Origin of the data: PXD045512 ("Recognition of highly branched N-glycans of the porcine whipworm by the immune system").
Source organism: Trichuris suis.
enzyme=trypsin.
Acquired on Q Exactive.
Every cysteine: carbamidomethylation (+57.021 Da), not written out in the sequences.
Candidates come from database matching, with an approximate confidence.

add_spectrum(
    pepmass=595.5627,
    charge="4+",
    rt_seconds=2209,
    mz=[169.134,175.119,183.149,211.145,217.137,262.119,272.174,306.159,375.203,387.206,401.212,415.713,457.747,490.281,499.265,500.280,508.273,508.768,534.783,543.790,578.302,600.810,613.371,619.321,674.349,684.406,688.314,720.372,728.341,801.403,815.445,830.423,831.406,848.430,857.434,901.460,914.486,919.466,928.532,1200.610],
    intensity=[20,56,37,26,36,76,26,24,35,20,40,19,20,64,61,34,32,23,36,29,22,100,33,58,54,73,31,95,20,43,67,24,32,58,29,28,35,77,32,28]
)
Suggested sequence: NGLHHEILTANFLAQTEALMR - high, 99%
Modified residues: none
Theoretical neutral mass: 2378.2165 Da
Error: +2.2 ppm
Share of listed intensity explained: 70%
Source protein: Glucose-6-phosphate isomerase (M513_06373, A0A085M671)
Position in protein: 568-588
Observed mass: 2378.222 Da
Residues whose order the peaks leave open: N1-E6, A18-L19
Marked peaks:
- 600.81: b11++
- 720.37: y6
- 919.47: y8
- 262.12: NF internal
- 490.28: y4
- 499.27: b9-H2O++
- 848.43: y7
- 619.32: y5
- 175.12: y1
- 674.35: b12++
- 801.40: b7
- 401.21: b7++
- 534.78: b10-H2O++
- 375.20: NFL internal
- 914.49: b8
- 508.27: b9++
- 831.41: y7-NH3
- 688.31: b6
- 543.79: b10++
- 901.46: y8-H2O
- 1200.61: b11
- 306.16: y2
- 830.42: b15++
- 457.75: b8++
- 415.71: y7-H2O++